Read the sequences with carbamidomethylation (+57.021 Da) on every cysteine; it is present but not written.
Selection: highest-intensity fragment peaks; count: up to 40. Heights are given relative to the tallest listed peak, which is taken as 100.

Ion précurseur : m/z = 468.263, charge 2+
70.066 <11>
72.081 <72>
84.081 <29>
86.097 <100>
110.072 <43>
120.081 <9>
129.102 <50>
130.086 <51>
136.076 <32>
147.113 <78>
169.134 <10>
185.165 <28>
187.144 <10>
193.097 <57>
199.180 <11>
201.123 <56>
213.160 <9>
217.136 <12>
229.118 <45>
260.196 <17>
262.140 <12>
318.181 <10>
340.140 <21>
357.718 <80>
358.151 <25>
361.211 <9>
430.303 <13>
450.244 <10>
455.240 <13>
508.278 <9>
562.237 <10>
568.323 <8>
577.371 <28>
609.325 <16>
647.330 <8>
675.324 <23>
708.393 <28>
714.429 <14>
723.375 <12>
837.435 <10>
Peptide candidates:
1. GYHFGLIK selected as M+1	0.90
Formula: C46H67N11O10 | Calculated mass: 933.5072 Da | Bond coverage: 6 of 7 | Neutral mass: 934.511 Da (M+1 peak)
Annotated peaks: 147.113 = y1 +K, 260.196 = y2 +I, 430.303 = y4 +GL, 577.371 = y5 +F, 714.429 = y6 +H, 357.718 = y6++, 358.151 = b3 +GYH, 562.237 = b5 +FG, 675.324 = b6 +L, 129.102 = y1-H2O, 130.086 = y1-NH3, 340.140 = b3-H2O, 193.097 = a2, 647.330 = a6, 318.181 = int FGL, 455.240 = int HFGL, 84.081 = imm. K-NH3, 86.097 = imm. L/I, 110.072 = imm. H, 120.081 = imm. F, 136.076 = imm. Y
Probable co-eluting peptide: VEVTFVDK, 2+, precursor 468.75. Ions: 229.118 = b2, 262.140 = y2, 361.211 = y3, 508.278 = y4, 609.325 = y5, 708.393 = y6, 837.435 = y7

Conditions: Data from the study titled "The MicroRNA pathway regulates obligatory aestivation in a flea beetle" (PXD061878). Sample species: Psylliodes chrysocephalus. The sample: material: whole body, adult females (pool of 4). Digest: trypsin. Measured on Q Exactive (HCD).